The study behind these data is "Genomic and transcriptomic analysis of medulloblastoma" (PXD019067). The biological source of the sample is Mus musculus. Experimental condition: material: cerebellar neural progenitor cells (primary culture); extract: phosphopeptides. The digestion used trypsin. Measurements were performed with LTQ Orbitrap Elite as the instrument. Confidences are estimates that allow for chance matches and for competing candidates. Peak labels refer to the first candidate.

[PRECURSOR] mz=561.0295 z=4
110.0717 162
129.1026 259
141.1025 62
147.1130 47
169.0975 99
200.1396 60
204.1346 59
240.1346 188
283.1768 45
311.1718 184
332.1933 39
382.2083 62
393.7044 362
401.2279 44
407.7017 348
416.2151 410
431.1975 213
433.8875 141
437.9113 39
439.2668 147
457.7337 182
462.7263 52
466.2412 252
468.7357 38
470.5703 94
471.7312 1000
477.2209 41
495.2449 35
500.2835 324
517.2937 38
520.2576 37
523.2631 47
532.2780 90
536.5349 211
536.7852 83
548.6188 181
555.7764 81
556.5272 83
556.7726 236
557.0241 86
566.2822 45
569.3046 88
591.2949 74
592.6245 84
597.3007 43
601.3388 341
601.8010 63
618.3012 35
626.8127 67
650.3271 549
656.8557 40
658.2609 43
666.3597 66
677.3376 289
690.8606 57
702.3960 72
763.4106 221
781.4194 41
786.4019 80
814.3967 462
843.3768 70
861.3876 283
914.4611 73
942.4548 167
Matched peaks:
mz,ion
471.7312,b9++
650.3271,y13++
814.3967,b8
407.7017,b8++
601.3388,y13-H3PO4++
500.2835,y5
677.3376,b7
861.3876,y8
129.1026,y1-H2O
466.2412,b4
556.7726,parent-NH3++++
763.4106,y8-H3PO4
431.1975,y8++
536.5349,parent-H3PO4++++
240.1346,internal PAA
311.1718,internal PAAA
942.4548,b9
110.0717,immonium H
439.2668,internal PAAAK
433.8875,y13+++
169.0975,internal PA
569.3046,y6-H3PO4
557.0241,parent-NH3++++ isotope
592.6245,y18+++
556.5272,parent-H2O++++
536.7852,parent-H3PO4++++ isotope
555.7764,b11++
786.4019,a8
591.2949,b12++
914.4611,a9
843.3768,y8-H2O
626.8127,b13++
666.3597,y7-H3PO4
601.8010,y12++
141.1025,internal PA-CO
382.2083,y8-H3PO4++
200.1396,internal AK
204.1346,y2
690.8606,b14++
462.7263,b9-H2O++
523.2631,b5
147.1130,y1
566.2822,y11++
658.2609,internal PPS[+79.9663]PAQ
332.1933,y3
517.2937,y11-H3PO4++
520.2576,b10++
495.2449,y9++
618.3012,b13-NH3++
Sequence: RPPDGPGHQPAAAKPPS[+79.9663]PAQGK - 0.99
Modified residues: phosphorylation on S17 | Chemical formula: C94H150N31O31P | Calculated monoisotopic mass: 2240.0852 Da | Mass error: +1.7 ppm | Intensity explained: 82% | Bond coverage: 14 of 21 | Precursor neutral mass: 2240.089 Da | Peptide ends: one end was not made by the enzyme | Residues the ladder does not order: R1-D4, P6-G7, P15-S17, P18-A19